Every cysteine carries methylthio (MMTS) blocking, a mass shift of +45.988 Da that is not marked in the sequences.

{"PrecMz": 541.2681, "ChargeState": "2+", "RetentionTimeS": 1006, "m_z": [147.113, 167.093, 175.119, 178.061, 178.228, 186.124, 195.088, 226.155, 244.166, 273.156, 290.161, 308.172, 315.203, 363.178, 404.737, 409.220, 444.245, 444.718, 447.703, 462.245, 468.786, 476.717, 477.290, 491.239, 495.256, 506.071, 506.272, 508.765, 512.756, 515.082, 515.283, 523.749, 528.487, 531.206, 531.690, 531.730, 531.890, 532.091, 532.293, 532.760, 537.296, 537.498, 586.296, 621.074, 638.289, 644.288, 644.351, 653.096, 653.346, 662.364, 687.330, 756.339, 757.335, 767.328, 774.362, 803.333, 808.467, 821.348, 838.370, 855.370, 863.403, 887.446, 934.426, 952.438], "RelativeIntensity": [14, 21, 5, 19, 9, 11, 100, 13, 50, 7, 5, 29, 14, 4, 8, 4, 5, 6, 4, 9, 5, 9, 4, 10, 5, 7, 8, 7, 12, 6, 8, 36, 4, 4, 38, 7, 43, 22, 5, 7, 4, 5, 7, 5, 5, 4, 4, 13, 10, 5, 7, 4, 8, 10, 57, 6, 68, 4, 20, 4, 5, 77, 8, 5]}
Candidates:
1) GHLSNEEAPK | 99%
Mods: none
Backbone bonds with an ion: 8 of 9
Residues the ladder does not order: N5-E6
Matched peaks: 147.113 y1; 244.166 y2; 315.203 y3; 444.245 y4; 687.330 y6; 774.362 y7; 887.446 y8; 512.756 y9 2+; 195.088 b2; 308.172 b3; 638.289 b6; 767.328 b7; 838.370 b8; 226.155 y2-H2O; 757.335 y7-NH3; 290.161 b3-H2O; 491.239 b5-H2O; 821.348 b8-NH3; 167.093 a2

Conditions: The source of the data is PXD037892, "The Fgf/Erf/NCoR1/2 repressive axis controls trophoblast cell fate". Sample species: Mus musculus. Recorded for this sample: strain: TSGFP trophoblast stem cell line; material: trophoblast stem cells; genotype: Tbl1x-3xFlag overexpression; treatment: PD0325901; dose: 3 µM; extract: anti-FLAG co-immunoprecipitation of nuclear extract, on-bead digest; method: Orbitrap Fusion Lumos. The sample was digested using trypsin. Fragmentation mode: HCD.